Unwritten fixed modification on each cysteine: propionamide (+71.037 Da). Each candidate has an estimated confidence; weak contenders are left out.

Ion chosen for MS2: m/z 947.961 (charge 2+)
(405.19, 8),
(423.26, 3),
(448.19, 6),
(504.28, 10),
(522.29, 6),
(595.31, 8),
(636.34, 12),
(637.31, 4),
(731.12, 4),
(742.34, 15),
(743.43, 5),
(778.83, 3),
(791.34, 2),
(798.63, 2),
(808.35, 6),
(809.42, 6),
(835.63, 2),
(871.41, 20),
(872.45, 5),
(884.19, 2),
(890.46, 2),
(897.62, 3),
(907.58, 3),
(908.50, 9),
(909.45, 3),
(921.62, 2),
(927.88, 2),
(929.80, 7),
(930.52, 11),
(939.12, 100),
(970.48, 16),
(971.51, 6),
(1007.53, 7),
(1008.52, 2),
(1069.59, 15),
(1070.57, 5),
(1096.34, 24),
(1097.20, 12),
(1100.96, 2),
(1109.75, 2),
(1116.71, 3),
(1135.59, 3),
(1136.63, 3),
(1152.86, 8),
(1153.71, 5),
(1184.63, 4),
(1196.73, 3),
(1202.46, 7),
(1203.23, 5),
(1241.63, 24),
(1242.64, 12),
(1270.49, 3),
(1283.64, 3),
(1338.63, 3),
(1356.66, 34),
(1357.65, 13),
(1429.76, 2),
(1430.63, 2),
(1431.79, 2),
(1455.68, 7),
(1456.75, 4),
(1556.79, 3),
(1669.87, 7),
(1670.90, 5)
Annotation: 939.12 p-H2O²⁺; 1356.66 y12; 1241.63 y11; 871.41 y7; 970.48 y8; 742.34 y6; 1069.59 y9; 1357.65 y12 isotope; 636.34 b6-H2O; 1242.64 y11 isotope; 908.50 b9-NH3; 595.31 y5; 1669.87 y15; 1007.53 b10-NH3; 1455.68 y13; 448.19 y4; 808.35 b8-H2O; 971.51 y8 isotope; 522.29 b5-NH3; 1070.57 y9 isotope; 872.45 y7 isotope; 743.43 y6 isotope; 1670.90 y15 isotope; 1456.75 y13 isotope; 1184.63 y10; 1136.63 b11-NH3; 1135.59 b11-H2O; 1556.79 y14; 1283.64 b12-NH3; 778.83 y14²⁺; 1338.63 y12-H2O; 909.45 b9-NH3 isotope; 907.58 b9-H2O; 423.26 b4-NH3; 1008.52 b10-NH3 isotope; 835.63 y15²⁺; 1430.63 b13-NH3; 1431.79 b13-NH3 isotope; 1429.76 b13-H2O
Candidates:
1. QPLTVDGDVVEFFSEGR - 99%
Chemical formula: C84H127N21O29
Calculated mass: 1893.9109 Da
Explained intensity: 73%
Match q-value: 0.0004
Order taken from the database: Q1-P2, S14-R17

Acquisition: Recorded for this sample: run type: fraction series; organism: Methanosaeta and Candidatus Velamenicoccus archaeovorus (enrichment culture); material: cells; medium: methanogenic medium with limonene as carbon source; extract: 10 000 S pellet (10kS cells); fraction: gel slice 04. Peptides were generated by digestion with trypsin. Fragment spectra were generated by CID and measured on LTQ Orbitrap Velos. Fragment masses are of low resolution, good to about 0.5 m/z.